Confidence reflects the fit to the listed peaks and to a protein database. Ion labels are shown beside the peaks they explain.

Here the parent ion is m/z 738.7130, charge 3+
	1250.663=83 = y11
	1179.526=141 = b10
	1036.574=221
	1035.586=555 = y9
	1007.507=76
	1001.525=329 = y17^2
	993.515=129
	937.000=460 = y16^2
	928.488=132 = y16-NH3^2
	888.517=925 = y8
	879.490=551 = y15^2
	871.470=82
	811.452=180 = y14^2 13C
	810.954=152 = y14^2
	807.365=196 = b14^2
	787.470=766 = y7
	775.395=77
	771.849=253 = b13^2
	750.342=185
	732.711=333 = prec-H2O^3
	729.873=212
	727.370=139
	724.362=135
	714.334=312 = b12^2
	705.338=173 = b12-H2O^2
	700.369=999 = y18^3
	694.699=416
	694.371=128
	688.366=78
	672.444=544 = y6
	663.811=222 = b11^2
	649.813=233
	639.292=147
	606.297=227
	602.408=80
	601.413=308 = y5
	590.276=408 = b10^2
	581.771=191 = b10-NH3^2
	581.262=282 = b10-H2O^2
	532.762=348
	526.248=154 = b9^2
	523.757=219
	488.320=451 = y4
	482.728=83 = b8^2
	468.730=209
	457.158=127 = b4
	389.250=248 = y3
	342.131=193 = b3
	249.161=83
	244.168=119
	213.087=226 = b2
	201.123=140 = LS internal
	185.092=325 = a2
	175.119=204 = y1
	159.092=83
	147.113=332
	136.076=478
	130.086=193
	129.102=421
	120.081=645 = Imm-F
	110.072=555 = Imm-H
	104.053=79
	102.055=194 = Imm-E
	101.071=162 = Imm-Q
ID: DPEDHRTLSQFTDALVTIR
P(correct): 0.99
Runners-up: -
Calculated mass: 2213.1077 Da
Precursor error: +4.3 ppm
Bond coverage: 15 of 18
Protein match: [Pyruvate dehydrogenase (acetyl-transferring)] kinase isozyme 2, mitochondrial (Pdk2, Q9JK42)

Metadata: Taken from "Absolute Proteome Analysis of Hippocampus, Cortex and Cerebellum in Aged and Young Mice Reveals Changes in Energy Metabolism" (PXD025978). Sample from Mus musculus. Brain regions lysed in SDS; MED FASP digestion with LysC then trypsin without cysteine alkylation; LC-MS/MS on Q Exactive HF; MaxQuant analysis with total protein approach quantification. Recorded for this sample: strain: C57BL/10J; extract: SDS lysate, MED FASP LysC and trypsin digest. Cleavage enzyme: trypsin. Fragmentation: HCD; instrument: Q Exactive HF.